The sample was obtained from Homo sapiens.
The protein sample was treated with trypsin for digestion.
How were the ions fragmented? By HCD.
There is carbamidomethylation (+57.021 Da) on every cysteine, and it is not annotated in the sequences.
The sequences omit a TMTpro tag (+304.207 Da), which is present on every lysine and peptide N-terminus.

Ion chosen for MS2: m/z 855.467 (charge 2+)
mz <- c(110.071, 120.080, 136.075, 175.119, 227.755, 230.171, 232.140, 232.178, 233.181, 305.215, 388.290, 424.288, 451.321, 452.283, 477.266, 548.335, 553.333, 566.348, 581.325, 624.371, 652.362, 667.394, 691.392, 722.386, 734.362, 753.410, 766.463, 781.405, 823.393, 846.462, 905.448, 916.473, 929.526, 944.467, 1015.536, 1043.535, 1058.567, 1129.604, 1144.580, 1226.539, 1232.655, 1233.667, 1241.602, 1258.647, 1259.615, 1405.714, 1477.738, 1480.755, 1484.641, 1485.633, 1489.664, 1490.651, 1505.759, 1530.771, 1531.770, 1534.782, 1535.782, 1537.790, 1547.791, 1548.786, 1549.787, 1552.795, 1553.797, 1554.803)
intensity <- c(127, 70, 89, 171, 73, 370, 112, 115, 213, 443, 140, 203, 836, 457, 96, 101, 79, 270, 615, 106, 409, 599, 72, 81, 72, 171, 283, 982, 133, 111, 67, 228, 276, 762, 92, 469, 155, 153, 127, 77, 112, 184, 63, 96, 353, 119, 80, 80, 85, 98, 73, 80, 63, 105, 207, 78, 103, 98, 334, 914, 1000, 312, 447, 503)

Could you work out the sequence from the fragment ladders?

Precursor neutral mass is 1708.919 Da (m/z 855.467, charge state 2+).

Start at 19.018 (water plus a proton) and follow the y series from the C-terminus:
y1 451.321: +432.303 = K(+304.21)
y2 566.348: +115.027 = D
y3 667.394: +101.046 = T
y4 766.463: +99.069 = V
y5 929.526: +163.063 = Y
y6 1058.567: +129.041 = E
y7 1129.604: +71.037 = A
y8 1258.647: +129.043 = E
Intact peptide (MH+) less the final y ion: 451.28 = F with the terminal +304.21

b fragments, read from the N-terminus, starting with one proton (1.007):
b1 452.283: +451.276 = F with the terminal +304.21
b2 581.325: +129.042 = E
b3 652.362: +71.037 = A
b4 781.405: +129.043 = E
b5 944.467: +163.062 = Y
b6 1043.535: +99.068 = V
b7 1144.580: +101.045 = T
b8 1259.615: +115.035 = D
Whole peptide (MH+, less water) minus the last b ion: 432.30 = K(+304.21)

Assigned peptide FEAEYVTDK, theoretical mass 1708.917 Da.

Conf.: 0.99
Peak assignments: immonium F 120.08; immonium Y 136.08; whole tag 305.22; a1 424.29; y1 451.32; b1 452.28; y2-H2O 548.34; a2 553.33; y2 566.35; b2 581.33; a3 624.37; b3 652.36; y3 667.39; a4 753.41; y4 766.46; b4 781.41; precursor-H2O++ 846.46; a5 916.47; y5 929.53; b5 944.47; a6 1015.54; b6 1043.54; y6 1058.57; y7 1129.60; b7 1144.58; b8-H2O 1241.60; y8 1258.65; b8 1259.62